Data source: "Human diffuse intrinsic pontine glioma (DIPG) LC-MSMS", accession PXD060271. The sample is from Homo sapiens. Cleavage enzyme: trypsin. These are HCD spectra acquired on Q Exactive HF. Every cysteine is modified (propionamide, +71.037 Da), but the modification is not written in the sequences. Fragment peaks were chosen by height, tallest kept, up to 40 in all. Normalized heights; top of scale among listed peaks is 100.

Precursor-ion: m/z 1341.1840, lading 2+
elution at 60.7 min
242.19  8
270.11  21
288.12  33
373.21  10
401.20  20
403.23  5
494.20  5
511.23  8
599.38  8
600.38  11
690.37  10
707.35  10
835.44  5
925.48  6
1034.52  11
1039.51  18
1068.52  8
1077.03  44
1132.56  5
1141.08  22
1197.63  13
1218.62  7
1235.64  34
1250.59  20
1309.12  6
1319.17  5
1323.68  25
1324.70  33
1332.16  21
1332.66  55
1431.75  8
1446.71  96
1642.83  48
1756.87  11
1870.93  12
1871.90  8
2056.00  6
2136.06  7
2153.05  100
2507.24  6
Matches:
* GTEIKPGQNNPVPVSETNESSIVER 99%
Formula: C112H185N33O43; Calculated monoisotopic mass: 2680.3304 Da; Mass error: +8.6 ppm; Intensity explained: 83%; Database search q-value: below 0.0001; Protein: Adenomatous polyposis coli protein (APC, P25054); Residues: 2735-2759; Taxon: Homo sapiens
Labelled peaks: y3+ at 403.23; y9+ at 1034.52; y11+ at 1250.59; y13+ at 1446.71; y15+ at 1642.83; y16+ at 1756.87; y17+ at 1870.93; y19+ at 2056.00; y20+ at 2153.05; y20++ at 1077.03; y21++ at 1141.08; y22++ at 1197.63; b3+ at 288.12; b4+ at 401.20; b9+ at 925.48; b10+ at 1039.51; b12+ at 1235.64; b14+ at 1431.75; b24+ at 2507.24; y20-NH3++ at 1068.52; y21-NH3++ at 1132.56; b3-H2O+ at 270.11; b12-NH3+ at 1218.62; a4+ at 373.21; precursor-H2O++ at 1332.16; precursor-NH3++ at 1332.66; internal IK at 242.19; internal PGQNN at 511.23